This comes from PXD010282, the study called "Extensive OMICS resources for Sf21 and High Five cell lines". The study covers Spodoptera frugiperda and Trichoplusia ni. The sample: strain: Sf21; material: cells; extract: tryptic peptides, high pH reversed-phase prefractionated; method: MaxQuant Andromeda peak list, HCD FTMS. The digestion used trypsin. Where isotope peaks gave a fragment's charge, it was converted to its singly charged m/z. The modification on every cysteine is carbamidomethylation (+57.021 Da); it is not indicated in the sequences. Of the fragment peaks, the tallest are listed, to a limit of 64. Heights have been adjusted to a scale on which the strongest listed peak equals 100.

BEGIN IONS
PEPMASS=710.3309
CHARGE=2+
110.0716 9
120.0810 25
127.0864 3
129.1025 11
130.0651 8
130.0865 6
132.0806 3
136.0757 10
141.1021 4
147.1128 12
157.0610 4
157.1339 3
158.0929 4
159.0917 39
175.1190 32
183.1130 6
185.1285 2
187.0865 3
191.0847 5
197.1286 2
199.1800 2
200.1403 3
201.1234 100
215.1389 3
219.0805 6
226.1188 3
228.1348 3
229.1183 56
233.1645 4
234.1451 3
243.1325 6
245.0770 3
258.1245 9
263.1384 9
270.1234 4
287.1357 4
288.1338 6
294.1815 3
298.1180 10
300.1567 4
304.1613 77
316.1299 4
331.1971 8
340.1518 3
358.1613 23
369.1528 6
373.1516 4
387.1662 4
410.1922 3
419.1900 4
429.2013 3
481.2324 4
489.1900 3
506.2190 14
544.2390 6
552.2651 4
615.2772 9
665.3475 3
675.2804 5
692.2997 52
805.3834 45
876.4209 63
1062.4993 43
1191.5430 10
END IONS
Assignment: DLEWAIWSDER (0.99)
PTMs: none
Monoisotopic mass: 1418.6466 Da
Bond coverage: 9 of 10
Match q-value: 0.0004
Neutral mass: 1418.647 Da
Order not shown by the fragments: D1-L2
Peak annotations:
157.1339 → int. AI-CO
158.0929 → y1-NH3
159.0917 → imm W
175.1190 → y1
185.1285 → int. AI
201.1234 → a2
215.1389 → int. LE-CO
229.1183 → b2
243.1325 → int. LE
245.0770 → int. DE
258.1245 → int. WA
287.1357 → y2-NH3
288.1338 → int. EW-CO
298.1180 → int. EW-H2O
304.1613 → y2
316.1299 → int. EW
340.1518 → b3-H2O
358.1613 → b3
369.1528 → int. EWA-H2O
387.1662 → int. EWA
419.1900 → y3
489.1900 → y4-NH3
506.2190 → y4
544.2390 → b4
615.2772 → b5
692.2997 → y5
805.3834 → y6
876.4209 → y7
1062.4993 → y8
1191.5430 → y9